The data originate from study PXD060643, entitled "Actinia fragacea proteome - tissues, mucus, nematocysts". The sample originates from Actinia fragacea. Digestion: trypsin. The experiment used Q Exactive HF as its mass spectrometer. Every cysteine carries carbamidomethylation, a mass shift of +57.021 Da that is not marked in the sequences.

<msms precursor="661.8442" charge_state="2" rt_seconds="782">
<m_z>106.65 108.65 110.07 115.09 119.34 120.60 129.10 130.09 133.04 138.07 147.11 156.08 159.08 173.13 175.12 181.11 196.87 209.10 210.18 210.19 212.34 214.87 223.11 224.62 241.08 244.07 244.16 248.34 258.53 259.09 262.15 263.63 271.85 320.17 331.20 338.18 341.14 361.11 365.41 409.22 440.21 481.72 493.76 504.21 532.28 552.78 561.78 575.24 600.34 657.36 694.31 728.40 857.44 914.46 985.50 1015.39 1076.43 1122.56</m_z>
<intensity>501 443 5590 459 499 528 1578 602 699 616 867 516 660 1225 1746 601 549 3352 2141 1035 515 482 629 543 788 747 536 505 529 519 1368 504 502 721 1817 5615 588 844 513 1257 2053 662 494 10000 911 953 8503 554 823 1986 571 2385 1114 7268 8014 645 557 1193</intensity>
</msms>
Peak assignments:
175.12 → y1
600.34 → y6
657.36 → y7
728.40 → y8
857.44 → y9
914.46 → y10
985.50 → y11
1122.56 → y12
561.78 → y12^2+
338.18 → b3
409.22 → b4
552.78 → y12-18^2+
320.17 → b3-18
173.13 → a2
159.08 → internal-AS
181.11 → internal-HA-28
209.10 → internal-HA
110.07 → imm(H)
Peptide call: TVHAGEAGPAASVR (prob. 99%)
PTMs: none | Calculated mass: 1321.6739 Da | Precursor error: -0.0 ppm | Intensity explained: 57% | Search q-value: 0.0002 | From protein: Adenosine deaminase (LOC116293184, A0A6P8HN78)